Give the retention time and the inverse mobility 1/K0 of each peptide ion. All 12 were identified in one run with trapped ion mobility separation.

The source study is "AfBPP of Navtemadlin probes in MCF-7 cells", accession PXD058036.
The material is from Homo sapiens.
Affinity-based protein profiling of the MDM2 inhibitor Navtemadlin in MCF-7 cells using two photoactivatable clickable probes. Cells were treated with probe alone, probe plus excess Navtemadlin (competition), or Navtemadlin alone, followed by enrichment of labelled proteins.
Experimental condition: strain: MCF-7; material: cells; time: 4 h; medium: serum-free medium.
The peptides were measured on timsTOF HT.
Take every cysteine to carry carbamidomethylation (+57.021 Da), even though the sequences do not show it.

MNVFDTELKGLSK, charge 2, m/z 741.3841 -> 1/K0 1.033, RT 14.1 min
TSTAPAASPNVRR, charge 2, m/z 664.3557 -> 1/K0 0.916, RT 3.4 min
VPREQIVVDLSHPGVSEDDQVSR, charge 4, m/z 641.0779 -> 1/K0 0.869, RT 11.4 min
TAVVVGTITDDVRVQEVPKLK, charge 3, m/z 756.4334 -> 1/K0 1.003, RT 14.0 min
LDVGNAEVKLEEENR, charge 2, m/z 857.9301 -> 1/K0 1.074, RT 9.4 min
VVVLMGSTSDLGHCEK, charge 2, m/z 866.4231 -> 1/K0 1.141, RT 9.6 min
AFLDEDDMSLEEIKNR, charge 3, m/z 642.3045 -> 1/K0 0.883, RT 14.0 min
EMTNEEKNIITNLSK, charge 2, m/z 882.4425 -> 1/K0 1.105, RT 9.9 min
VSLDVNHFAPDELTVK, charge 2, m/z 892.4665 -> 1/K0 1.100, RT 14.4 min
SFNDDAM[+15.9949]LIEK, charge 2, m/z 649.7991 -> 1/K0 0.923, RT 9.5 min
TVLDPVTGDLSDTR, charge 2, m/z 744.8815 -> 1/K0 0.978, RT 11.9 min
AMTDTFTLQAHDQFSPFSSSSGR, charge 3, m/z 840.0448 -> 1/K0 0.935, RT 20.5 min